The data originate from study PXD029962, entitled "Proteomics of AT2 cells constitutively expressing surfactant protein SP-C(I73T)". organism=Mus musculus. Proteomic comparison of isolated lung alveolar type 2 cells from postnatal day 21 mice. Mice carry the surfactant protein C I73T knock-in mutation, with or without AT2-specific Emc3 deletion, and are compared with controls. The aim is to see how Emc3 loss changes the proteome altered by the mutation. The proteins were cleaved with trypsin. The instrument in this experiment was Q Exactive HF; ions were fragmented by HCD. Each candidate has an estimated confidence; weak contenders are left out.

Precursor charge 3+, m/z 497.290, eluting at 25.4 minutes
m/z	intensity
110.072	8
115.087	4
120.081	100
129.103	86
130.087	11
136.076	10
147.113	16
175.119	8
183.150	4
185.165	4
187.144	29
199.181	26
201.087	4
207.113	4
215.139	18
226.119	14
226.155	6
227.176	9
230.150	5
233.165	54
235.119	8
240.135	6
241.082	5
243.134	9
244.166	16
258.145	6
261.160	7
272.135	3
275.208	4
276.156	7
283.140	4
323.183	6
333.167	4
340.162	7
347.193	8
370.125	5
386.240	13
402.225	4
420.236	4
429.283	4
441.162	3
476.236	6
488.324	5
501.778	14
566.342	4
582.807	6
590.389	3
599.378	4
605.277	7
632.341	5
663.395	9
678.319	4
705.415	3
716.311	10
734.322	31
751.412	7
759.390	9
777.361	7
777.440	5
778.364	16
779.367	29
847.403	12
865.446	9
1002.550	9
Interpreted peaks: 147.113: y(1)+ +K; 275.208: y(2)+ +K; 590.389: y(5)+ +LTT; 705.415: y(6)+ +D; 865.446: y(7)+ +C(+57.02); 582.807: y(10)++ +GNK; 632.341: y(11)++ +V; 227.176: b(2)+ +LL; 129.103: y(1)-H2O+; 130.087: y(1)-NH3+; 230.150: y(4)-H2O++; 199.181: a(2)+
Match: LLVGNKC(+57.02)DLTTKK
Conf.: 0.90
Modifications: carbamidomethylation on C7; Elemental formula: C64H116N18O20S; Theoretical neutral mass: 1488.8334 Da; Explained intensity: 24%; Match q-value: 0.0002; Protein match: Ras-related protein Rab-1A (Rab1a, P62821); Observed mass: 1488.848 Da; Order taken from the database: G4-K6, L9-T11